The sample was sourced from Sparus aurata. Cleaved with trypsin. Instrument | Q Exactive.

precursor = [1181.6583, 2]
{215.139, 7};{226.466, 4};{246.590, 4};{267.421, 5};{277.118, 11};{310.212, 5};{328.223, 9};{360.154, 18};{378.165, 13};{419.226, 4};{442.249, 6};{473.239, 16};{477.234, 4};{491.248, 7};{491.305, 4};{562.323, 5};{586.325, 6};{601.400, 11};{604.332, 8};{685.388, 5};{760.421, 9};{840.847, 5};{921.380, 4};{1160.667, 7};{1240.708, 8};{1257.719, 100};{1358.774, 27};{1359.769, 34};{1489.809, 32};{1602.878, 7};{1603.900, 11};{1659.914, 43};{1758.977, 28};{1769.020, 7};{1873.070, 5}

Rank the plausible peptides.
FETLIVGLMTPPLAYDVTLLR
Confidence in the match: almost certain
Other contenders: -

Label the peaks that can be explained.
601.400	y5
1160.667	y10
1257.719	y11 +P
1358.774	y12 +T
1489.809	y13 +M
1602.878	y14 +L
1659.914	y15 +G
1758.977	y16 +V
277.118	b2 +FE
378.165	b3 +T
491.248	b4 +L
604.332	b5 +I
760.421	b7 +VG
360.154	b3-18
473.239	b4-18
586.325	b5-18
685.388	b6-18
215.139	internal-TL
310.212	internal-TLI-18
328.223	internal-TLI
1359.769	y12+i

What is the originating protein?
Annexin (ANXA5, A0A671YT50), residues 79 to 99.